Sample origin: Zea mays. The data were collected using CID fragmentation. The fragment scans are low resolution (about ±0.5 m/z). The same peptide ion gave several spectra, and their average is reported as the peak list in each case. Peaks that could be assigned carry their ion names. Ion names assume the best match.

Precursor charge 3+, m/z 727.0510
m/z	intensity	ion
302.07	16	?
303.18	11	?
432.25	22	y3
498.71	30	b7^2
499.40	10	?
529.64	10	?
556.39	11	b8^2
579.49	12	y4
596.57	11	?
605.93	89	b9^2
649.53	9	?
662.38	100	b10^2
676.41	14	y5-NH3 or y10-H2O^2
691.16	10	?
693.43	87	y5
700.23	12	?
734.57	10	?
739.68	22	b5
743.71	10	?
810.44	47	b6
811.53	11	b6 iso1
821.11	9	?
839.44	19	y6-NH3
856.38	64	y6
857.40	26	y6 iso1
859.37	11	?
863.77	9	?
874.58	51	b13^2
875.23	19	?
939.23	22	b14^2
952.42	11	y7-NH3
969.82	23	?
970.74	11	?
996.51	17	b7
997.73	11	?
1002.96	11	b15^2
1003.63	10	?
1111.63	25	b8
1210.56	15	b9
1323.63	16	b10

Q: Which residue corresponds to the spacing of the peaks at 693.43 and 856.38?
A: With a residue mass of 163.06, tyrosine (Y) matches the gap of 162.95.

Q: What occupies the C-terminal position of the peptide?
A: That is arginine (R).

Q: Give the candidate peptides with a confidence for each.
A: [TMT6plex]-LEGPIAWDVLYNFEQR
Probability: 99%

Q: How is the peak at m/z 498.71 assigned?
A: m/z 498.71 is due to b7^2, that is, the first 7 residues (LEGPIAW), charge 2+.

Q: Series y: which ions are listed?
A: y3, y4, y5 and y6.

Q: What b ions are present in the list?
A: b5, b6, b7, b8, b9, b10, b13, b14 and b15.

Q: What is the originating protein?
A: Phospholipase D alpha 1 (PLD1, Q43270), residues 414 to 429.